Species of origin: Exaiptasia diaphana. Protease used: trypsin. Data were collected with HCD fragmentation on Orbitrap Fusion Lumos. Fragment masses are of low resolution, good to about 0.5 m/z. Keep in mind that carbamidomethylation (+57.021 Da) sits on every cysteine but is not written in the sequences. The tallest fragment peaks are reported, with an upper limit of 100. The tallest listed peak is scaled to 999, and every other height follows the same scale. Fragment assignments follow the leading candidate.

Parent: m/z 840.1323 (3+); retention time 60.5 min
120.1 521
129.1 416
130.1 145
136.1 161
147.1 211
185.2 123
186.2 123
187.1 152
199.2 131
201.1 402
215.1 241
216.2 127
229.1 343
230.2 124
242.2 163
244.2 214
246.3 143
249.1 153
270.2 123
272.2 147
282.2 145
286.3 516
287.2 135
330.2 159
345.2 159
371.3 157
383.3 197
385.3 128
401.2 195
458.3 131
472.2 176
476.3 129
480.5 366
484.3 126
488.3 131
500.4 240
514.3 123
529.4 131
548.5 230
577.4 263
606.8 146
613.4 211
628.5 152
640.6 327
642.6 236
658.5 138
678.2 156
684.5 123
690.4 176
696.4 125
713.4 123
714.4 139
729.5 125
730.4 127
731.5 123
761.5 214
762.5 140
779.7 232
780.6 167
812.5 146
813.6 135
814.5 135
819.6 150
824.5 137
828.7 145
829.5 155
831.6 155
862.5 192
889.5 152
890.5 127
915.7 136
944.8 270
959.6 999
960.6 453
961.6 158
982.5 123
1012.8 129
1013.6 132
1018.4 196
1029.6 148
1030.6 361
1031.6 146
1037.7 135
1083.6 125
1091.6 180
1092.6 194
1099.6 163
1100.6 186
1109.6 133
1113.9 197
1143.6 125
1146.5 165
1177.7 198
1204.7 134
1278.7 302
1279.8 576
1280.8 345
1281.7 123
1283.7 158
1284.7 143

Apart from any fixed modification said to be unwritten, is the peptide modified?
Yes, the peptide carries oxidation on M10.

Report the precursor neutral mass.
2517.375 Da, calculated as (m/z − 1.00728) × 3.

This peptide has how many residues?
Number of residues: 24.

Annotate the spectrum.
y(1)	147.1
y(2)	246.3
y(4)	476.3
y(5)	577.4
y(6)	690.4
y(7)	761.5
y(8)	862.5
y(9)	959.6
y(9)++	480.5
y(10)	1030.6
y(11)	1177.7
y(12)	1278.7
y(15)++	812.5
y(17)++	889.5
b(2)	229.1
b(3)	330.2
b(5)	500.4
b(6)	613.4
b(7)++	371.3
y(1)-H2O	129.1
y(4)-H2O	458.3
a(2)	201.1
Imm-F	120.1
y(9) isotope	960.6
y(10) isotope	1031.6

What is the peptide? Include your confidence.
VETGILKPGM(+15.99)VVTFAPTAITTEVK (confidence 0.99)

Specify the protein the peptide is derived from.
Elongation factor 1-alpha (A0A913XGE3), residues 276 to 299.

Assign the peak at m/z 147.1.
At m/z 147.1: y(1), corresponding to the last residue (K), charge 1+.